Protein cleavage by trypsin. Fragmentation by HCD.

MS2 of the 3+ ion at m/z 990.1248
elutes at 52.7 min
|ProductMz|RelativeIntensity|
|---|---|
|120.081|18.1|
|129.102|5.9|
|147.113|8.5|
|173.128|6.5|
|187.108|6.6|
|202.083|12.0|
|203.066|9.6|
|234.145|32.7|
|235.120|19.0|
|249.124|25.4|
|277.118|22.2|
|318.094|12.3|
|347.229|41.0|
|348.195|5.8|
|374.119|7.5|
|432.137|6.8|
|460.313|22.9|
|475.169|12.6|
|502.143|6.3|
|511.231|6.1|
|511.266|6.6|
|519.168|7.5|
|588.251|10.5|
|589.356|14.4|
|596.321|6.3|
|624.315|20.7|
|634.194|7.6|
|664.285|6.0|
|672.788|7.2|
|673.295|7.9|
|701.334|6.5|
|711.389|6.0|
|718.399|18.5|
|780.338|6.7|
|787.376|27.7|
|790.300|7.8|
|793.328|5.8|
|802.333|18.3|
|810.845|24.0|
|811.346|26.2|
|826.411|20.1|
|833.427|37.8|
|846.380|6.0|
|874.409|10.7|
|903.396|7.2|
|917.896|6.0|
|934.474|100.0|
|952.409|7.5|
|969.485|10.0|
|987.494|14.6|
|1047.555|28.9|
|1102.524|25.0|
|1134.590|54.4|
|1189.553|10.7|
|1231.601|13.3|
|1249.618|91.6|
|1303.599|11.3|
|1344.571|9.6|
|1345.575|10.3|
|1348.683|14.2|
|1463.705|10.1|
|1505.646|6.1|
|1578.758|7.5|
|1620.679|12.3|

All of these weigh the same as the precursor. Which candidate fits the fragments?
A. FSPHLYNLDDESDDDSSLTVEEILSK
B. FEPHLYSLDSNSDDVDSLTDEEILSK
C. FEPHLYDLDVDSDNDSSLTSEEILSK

B

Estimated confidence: 0.99
Marked peaks:
ion	m/z
Imm-F	120.08
y1-H2O	129.10
y1	147.11
internal SN	202.08
internal DS	203.07
y2	234.15
internal PH	235.12
a2	249.12
b2	277.12
internal SDD	318.09
y3	347.23
internal DEE	374.12
internal NSDD	432.14
y4	460.31
internal TDEE	475.17
b4	511.23
internal PHLY	511.27
y5	589.36
a5	596.32
b5	624.32
y6	718.40
b6	787.38
b14-NH3²⁺	802.33
b14²⁺	810.85
b14²⁺ isotope	811.35
y7	833.43
b7	874.41
b16²⁺	917.90
y8	934.47
b17-H2O²⁺	952.41
b8-H2O	969.49
b8	987.49
y9	1047.56
b9	1102.52
y10	1134.59
b10	1189.55
y11-H2O	1231.60
y11	1249.62
b11	1303.60
y12	1348.68
y13	1463.71
b13	1505.65
b14	1620.68